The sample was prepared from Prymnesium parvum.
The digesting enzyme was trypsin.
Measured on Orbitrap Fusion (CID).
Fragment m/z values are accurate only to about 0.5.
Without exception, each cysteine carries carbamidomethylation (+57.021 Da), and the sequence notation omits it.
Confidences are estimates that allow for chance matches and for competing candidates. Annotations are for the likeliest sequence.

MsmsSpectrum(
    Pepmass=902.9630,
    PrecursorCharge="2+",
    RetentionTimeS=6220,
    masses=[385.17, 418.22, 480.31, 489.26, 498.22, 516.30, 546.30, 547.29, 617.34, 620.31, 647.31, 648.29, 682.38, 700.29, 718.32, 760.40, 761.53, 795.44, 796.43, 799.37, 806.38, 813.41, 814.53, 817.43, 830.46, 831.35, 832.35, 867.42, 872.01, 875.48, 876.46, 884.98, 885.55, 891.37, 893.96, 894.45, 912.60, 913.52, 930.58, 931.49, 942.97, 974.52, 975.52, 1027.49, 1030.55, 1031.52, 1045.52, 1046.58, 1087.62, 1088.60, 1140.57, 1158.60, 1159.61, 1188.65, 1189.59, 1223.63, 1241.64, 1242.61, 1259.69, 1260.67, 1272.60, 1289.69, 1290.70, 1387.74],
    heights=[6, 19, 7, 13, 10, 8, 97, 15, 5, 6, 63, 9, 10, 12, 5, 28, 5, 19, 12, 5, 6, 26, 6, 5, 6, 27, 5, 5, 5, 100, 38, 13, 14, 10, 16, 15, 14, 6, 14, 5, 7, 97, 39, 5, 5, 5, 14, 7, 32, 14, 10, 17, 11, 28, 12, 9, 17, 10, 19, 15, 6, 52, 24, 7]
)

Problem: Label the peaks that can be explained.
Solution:
385.17: b4-H2O
418.22: y3
489.26: y4
498.22: b5-H2O
516.30: b5
546.30: y5
547.29: y5 isotope
617.34: b6
647.31: y6
648.29: y6 isotope
700.29: b7-H2O
718.32: b7
760.40: y7
761.53: y7 isotope
813.41: b8-H2O
814.53: b8-H2O isotope
831.35: b8
832.35: b8 isotope
875.48: y8
876.46: y8 isotope
893.96: precursor-H2O(2+)
912.60: b9-H2O
930.58: b9
931.49: b9 isotope
974.52: y9
975.52: y9 isotope
1027.49: b10-H2O
1045.52: b10
1046.58: b10 isotope
1087.62: y10
1088.60: y10 isotope
1140.57: b11-H2O
1158.60: b11
1159.61: b11 isotope
1188.65: y11
1189.59: y11 isotope
1241.64: b12-H2O
1242.61: b12-H2O isotope
1259.69: b12
1260.67: b12 isotope
1272.60: y12-NH3
1289.69: y12
1290.70: y12 isotope
1387.74: b14

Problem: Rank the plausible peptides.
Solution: IDSSITTLVDLTGANER
Confidence in the match: 99%